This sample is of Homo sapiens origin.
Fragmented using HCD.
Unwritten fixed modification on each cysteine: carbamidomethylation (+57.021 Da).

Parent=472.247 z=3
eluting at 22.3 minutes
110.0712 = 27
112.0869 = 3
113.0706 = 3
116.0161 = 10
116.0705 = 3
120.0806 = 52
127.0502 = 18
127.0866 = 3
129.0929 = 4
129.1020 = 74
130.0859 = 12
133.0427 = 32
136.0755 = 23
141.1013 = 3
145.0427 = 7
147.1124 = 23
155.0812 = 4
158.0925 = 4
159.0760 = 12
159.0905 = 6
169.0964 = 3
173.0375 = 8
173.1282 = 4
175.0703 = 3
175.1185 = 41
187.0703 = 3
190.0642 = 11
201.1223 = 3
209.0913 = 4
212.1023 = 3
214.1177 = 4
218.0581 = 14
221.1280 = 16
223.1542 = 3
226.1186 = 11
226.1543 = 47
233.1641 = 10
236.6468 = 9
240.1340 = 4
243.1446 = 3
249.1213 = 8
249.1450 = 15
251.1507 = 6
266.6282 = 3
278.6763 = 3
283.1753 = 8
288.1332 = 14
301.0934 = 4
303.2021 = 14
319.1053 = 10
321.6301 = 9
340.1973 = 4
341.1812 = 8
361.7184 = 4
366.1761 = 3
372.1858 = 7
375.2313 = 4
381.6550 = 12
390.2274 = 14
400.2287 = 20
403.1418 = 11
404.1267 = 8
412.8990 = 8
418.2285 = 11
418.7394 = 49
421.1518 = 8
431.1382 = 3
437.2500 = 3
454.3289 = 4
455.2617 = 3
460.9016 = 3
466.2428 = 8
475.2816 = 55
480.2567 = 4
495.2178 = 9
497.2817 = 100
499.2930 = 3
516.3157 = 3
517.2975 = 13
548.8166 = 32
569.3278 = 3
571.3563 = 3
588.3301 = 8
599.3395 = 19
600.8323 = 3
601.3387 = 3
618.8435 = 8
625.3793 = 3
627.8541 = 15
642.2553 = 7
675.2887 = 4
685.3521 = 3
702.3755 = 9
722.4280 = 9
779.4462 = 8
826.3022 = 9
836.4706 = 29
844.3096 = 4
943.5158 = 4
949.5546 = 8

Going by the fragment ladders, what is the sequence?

Precursor m/z 472.247 at 3+ works out to 1413.719 Da neutral mass.

y ions: C-terminus first, starting mass water plus a proton (19.018):
y1 175.1185: +156.1007 = R
y3 400.2287: +225.1102 = a gap that may be P + Q (this step gives no order)
y4 497.2817: +97.0530 = P
y5 625.3793: +128.0976 = K
y6 722.4280: +97.0487 = P
y7 779.4462: +57.0182 = G
y8 836.4706: +57.0244 = G
y9 949.5546: +113.0840 = L/I
Gap from the last y ion to MH+: 465.17 = unidentified residues

The b-ion series, read from the N-terminus, with a start of 1.007 (one proton):
b2 218.0581: +217.0508 = a gap that may be C(+57.02) + G (this step gives no order)
b3 319.1053: +101.0472 = T

From b 319.1053, y 949.5546 and the neutral mass: 147.07 = F

These steps get as far as [217.0508 Da]TFLGGPKP[225.1102 Da]R, leaving the gaps open. Each L may be isoleucine.

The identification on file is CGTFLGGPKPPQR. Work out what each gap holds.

217.0508 Da is C[Carbamidomethyl]G, whose residues add up to 217.052.
225.1102 Da is PQ, whose residues add up to 225.111.
Its calculated mass is 1413.719 Da, and the precursor gives 1413.719.

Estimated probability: 0.99
Explained peaks:
- immonium R-NH3, 112.0869
- immonium F, 120.0806
- internal-GP-CO, 127.0866
- a1, 133.0427
- internal-GP, 155.0812
- y1-NH3, 158.0925
- internal-GT, 159.0760
- y1, 175.1185
- a2, 190.0642
- internal-GGP, 212.1023
- b2, 218.0581
- internal-TF-CO, 221.1280
- internal-PQ, 226.1186
- internal-PK, 226.1543
- internal-TF, 249.1213
- y4++, 249.1450
- internal-GPK, 283.1753
- b3-H2O, 301.0934
- b3, 319.1053
- internal-GGPK, 340.1973
- y6++, 361.7184
- y7++, 390.2274
- y3, 400.2287
- y8++, 418.7394
- precursor-H2O+++, 466.2428
- y9++, 475.2816
- y4-NH3, 480.2567
- y4, 497.2817
- y10++, 548.8166
- y11++, 599.3395
- y12-H2O++, 618.8435
- y5, 625.3793
- y12++, 627.8541
- b7-H2O, 675.2887
- y6, 722.4280
- y7, 779.4462
- y8, 836.4706
- y9, 949.5546